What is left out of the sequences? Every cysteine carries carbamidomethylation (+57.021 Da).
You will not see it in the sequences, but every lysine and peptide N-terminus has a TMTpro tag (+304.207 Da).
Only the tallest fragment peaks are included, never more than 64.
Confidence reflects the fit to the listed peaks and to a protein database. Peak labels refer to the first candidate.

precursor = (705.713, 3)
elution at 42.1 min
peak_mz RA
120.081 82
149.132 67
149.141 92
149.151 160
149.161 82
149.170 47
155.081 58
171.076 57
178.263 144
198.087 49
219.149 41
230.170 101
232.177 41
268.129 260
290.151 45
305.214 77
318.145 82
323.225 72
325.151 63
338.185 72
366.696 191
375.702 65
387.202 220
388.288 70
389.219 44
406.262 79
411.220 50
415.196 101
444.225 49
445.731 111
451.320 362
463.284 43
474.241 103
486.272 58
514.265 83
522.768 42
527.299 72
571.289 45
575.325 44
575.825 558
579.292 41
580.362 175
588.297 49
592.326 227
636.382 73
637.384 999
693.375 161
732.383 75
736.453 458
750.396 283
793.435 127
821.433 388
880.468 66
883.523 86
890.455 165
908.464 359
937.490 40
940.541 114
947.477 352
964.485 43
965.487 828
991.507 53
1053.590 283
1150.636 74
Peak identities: {"y1": 451.320, "y2": 580.362, "y3": 637.384, "y4": 736.453, "y5": 883.523, "y6": 940.541, "y7": 1053.590, "y7++": 527.299, "y8": 1150.636, "y8++": 575.825, "b1": 406.262, "b2": 463.284, "b3": 592.326, "b4": 693.375, "b5": 750.396, "b6": 821.433, "b7": 908.464, "b8": 965.487, "b5-H2O": 732.383, "b7-H2O": 890.455, "b8-H2O": 947.477, "a6": 793.435, "a7": 880.468, "a8": 937.490, "int. GP": 155.081, "int. P[+15.9949]G": 171.076, "int. GPP[+15.9949]": 268.129, "int. P[+15.9949]GF": 318.145, "int. GPP[+15.9949]G": 325.151, "int. PP[+15.9949]GF": 415.196, "int. PP[+15.9949]GFV": 514.265, "int. PP[+15.9949]GFVG": 571.289, "Imm-F": 120.081, "whole tag": 305.214}
Assignment: TGETGASGPP[+15.9949]GFVGEK
ID confidence: very likely, 90%
Theoretical neutral mass: 2114.1141 Da
Share of listed intensity explained: 76%
Backbone bonds with an ion: 15 of 15
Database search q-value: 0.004
From protein: Collagen alpha-2(I) chain (Col1a2, Q01149)
Neutral mass: 2114.117 Da

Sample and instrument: Sample species: Mus musculus. Proteins were cut into peptides with trypsin. The peptide ions were fragmented by HCD; the mass spectrometer was Orbitrap Fusion Lumos.